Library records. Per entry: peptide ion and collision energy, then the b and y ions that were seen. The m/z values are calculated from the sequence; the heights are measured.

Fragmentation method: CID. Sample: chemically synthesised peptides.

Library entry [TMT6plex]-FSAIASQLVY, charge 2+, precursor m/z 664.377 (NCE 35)
648.392|6668 (b4)
719.429|6668 (b5)
934.520|10000 (b7)
1047.604|10000 (b8)

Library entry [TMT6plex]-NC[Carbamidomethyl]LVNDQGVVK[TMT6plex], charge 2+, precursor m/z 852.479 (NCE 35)
344.213|600 (b1)
376.276|3501 (y1)
475.344|2200 (y2)
504.244|1300 (b2)
574.413|600 (y3)
600.861|100 (y9++)
617.328|2400 (b3)
631.434|2100 (y4)
716.396|3301 (b4)
759.493|6401 (y5)
830.439|2300 (b5)
874.520|1100 (y6)
945.466|10000 (b6)
988.562|3501 (y7)
1073.525|1500 (b7)
1087.631|1899 (y8)
1130.546|1000 (b8)
1200.715|1000 (y9)
1229.615|2700 (b9)
1328.683|3201 (b10)
1360.746|800 (y10)

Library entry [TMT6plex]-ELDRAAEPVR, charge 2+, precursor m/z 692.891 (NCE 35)
274.187|200 (y2)
359.213|1300 (b1)
371.240|6499 (y3)
399.733|2300 (y7++)
407.735|100 (b5++)
443.253|200 (b6++)
457.246|100 (y8++)
472.297|600 (b2)
500.283|400 (y4)
507.775|2100 (b7++)
513.788|5200 (y9++)
556.301|600 (b8++)
571.320|700 (y5)
587.324|10000 (b3)
605.835|2700 (b9++)
642.357|4099 (y6)
743.425|800 (b4)
798.458|5200 (y7)
814.462|200 (b5)
885.499|900 (b6)
913.485|100 (y8)
1014.542|7900 (b7)
1026.569|300 (y9)
1111.594|100 (b8)
1210.663|3201 (b9)

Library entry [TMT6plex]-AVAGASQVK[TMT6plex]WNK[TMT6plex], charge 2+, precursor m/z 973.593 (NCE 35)
301.207|700 (b1)
376.276|3000 (y1)
400.276|3401 (b2)
471.313|4199 (b3)
490.319|600 (y2)
528.334|2700 (b4)
599.371|3899 (b5)
630.895|1300 (y6++)
674.411|1801 (y7++)
676.398|4299 (y3)
686.403|1899 (b6)
709.930|800 (y8++)
738.440|600 (y9++)
773.959|2900 (y10++)
814.462|3101 (b7)
823.493|2400 (y11++)
913.530|3301 (b8)
1033.656|10000 (y4)
1132.724|2000 (y5)
1260.783|1899 (y6)
1270.788|5298 (b9)
1347.815|2900 (y7)
1418.852|1500 (y8)
1456.868|2400 (b10)
1475.873|6602 (y9)
1546.911|5400 (y10)
1570.911|2100 (b11)
1645.979|3000 (y11)

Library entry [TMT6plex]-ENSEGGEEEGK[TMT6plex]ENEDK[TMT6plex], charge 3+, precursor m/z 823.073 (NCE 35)
359.213|900 (b1)
376.276|3401 (y1)
473.256|500 (b2)
491.303|900 (y2)
560.288|400 (b3)
610.848|500 (y6++)
620.345|500 (y3)
639.359|3201 (y7++)
689.330|1700 (b4)
703.880|1600 (y8++)
734.388|1300 (y4)
746.352|500 (b5)
768.401|1300 (y9++)
803.373|1700 (b6)
832.923|100 (y10++)
861.433|600 (y11++)
863.431|500 (y5)
867.415|1600 (b12++)
889.944|3000 (y12++)
924.437|900 (b13++)
932.416|1000 (b7)
954.465|200 (y13++)
988.958|1400 (b14++)
997.981|700 (y14++)
1046.471|10000 (b15++)
1055.003|2200 (y15++)
1061.458|700 (b8)
1190.501|1200 (b9)
1247.522|200 (b10)
1277.710|200 (y7)
1733.823|200 (b12)

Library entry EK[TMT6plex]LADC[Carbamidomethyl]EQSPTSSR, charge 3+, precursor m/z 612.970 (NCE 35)
175.119|200 (y1)
244.158|200 (b2++)
262.151|500 (y2)
274.145|800 (y5++)
300.700|500 (b3++)
317.661|200 (y6++)
336.218|400 (b4++)
349.183|1000 (y3)
381.691|400 (y7++)
393.732|800 (b5++)
446.212|500 (y8++)
450.231|700 (y4)
473.747|600 (b6++)
487.308|1899 (b2)
526.227|2300 (y9++)
538.268|3501 (b7++)
547.283|10000 (y5)
583.741|2200 (y10++)
600.392|1700 (b3)
602.297|4500 (b8++)
619.259|400 (y11++)
634.315|7598 (y6)
645.813|4700 (b9++)
671.429|2200 (b4)
675.801|600 (y12++)
694.340|300 (b10++)
744.864|900 (b11++)
762.374|3999 (y7)
786.456|1899 (b5)
788.380|600 (b12++)
831.896|700 (b13++)
854.430|5000 (y13++)
891.417|1400 (y8)
946.487|400 (b6)
1051.447|600 (y9)
1075.529|500 (b7)
1166.474|600 (y10)
1203.588|100 (b8)
1290.620|100 (b9)

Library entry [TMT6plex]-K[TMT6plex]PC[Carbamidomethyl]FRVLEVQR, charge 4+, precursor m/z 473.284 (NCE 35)
175.119|1111 (y1)
294.218|4443 (b1++)
303.178|278 (y2)
383.232|3889 (b5+++)
402.246|2778 (y3)
402.885|555 (y9+++)
416.255|555 (b6+++)
422.759|2500 (b3++)
435.236|833 (y10+++)
453.949|833 (b7+++)
496.964|10000 (b8+++)
523.809|833 (y8++)
529.986|3611 (b9+++)
531.289|1945 (y4)
572.673|5557 (b10+++)
587.428|833 (b1)
644.373|1945 (y5)
652.351|4722 (y10++)
743.441|1111 (y6)
744.942|1389 (b8++)
794.476|555 (b9++)

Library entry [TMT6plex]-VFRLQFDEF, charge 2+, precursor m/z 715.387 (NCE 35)
329.239|300 (b1)
437.279|300 (b5++)
476.307|200 (b2)
510.813|200 (b6++)
568.327|10000 (b7++)
632.408|2300 (b3)
685.283|200 (y5)
745.492|100 (b4)
873.551|200 (b5)
954.468|100 (y7)
1020.619|100 (b6)
1101.536|500 (y8)
1135.646|200 (b7)

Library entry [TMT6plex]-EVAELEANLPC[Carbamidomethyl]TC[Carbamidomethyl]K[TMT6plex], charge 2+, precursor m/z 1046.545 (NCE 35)
359.213|600 (b1)
376.276|300 (y1)
458.281|900 (b2)
529.318|1000 (b3)
536.306|500 (y2)
637.354|400 (y3)
658.361|2200 (b4)
771.445|2000 (b5)
797.385|300 (y4)
894.438|10000 (y5)
900.488|3101 (b6)
971.525|2000 (b7)
1007.522|1600 (y6)
1085.568|3201 (b8)
1121.564|1600 (y7)
1192.602|2400 (y8)
1198.652|5498 (b9)
1295.704|100 (b10)
1321.644|1400 (y9)
1434.728|1100 (y10)
1455.735|100 (b11)
1563.771|500 (y11)
1634.808|500 (y12)
1716.813|100 (b13)
1733.876|300 (y13)

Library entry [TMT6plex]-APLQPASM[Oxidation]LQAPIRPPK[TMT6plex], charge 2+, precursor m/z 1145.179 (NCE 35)
376.276|800 (y1)
473.328|100 (y2)
511.344|800 (b3)
570.381|1801 (y3)
639.403|4399 (b4)
726.482|1600 (y4)
736.456|300 (b5)
807.493|500 (b6)
825.982|900 (y13++)
839.566|100 (y5)
860.492|500 (b14++)
890.011|500 (y14++)
894.525|300 (b7)
909.019|300 (b15++)
936.619|4299 (y6)
957.545|300 (b16++)
995.079|10000 (y16++)
1007.656|1801 (y7)
1041.560|400 (b8)
1135.715|1700 (y8)
1248.799|900 (y9)
1282.703|1200 (b10)
1353.740|2000 (b11)
1395.834|200 (y10)
1482.866|600 (y11)
1553.903|200 (y12)
1563.877|600 (b13)
1650.956|6602 (y13)
1719.978|1700 (b14)
1779.015|700 (y14)
1914.083|100 (b16)
1989.152|1700 (y16)